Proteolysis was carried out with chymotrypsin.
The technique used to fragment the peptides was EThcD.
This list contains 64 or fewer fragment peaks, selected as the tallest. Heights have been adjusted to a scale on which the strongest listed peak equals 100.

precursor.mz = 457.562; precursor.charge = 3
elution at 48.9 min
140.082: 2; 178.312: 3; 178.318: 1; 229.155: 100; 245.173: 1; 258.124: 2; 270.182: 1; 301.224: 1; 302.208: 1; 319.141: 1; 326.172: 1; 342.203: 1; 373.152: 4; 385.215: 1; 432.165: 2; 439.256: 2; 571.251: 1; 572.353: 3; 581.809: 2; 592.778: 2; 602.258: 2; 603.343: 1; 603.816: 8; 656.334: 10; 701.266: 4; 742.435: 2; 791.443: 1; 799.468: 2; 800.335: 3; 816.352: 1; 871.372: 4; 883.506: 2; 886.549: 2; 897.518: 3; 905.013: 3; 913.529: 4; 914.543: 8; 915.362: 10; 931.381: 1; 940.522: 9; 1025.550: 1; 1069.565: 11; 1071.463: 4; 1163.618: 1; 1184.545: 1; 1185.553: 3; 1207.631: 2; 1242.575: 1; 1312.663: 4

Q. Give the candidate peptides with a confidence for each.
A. IGLRDVDPGEHY, 99%

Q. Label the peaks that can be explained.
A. 319.141 (y2), 602.258 (y5), 816.352 (y7), 931.381 (y8), 432.165 (z3), 701.266 (z6), 800.335 (z7), 915.362 (z8), 1071.463 (z9), 1184.545 (z10), 592.778 (z10^2+), 385.215 (b7^2+), 301.224 (c3), 572.353 (c5), 883.506 (c8), 940.522 (c9), 1069.565 (c10), 603.816 (c11^2+), 1185.553 (z10+H), 1242.575 (z11+H)

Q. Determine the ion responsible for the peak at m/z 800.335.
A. The signal at m/z 800.335 corresponds to z7, namely the last 7 residues (VDPGEHY), charge 1+.

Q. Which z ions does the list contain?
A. z3, z6, z7, z8, z9 and z10.

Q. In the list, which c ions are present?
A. c3, c5, c8, c9, c10 and c11.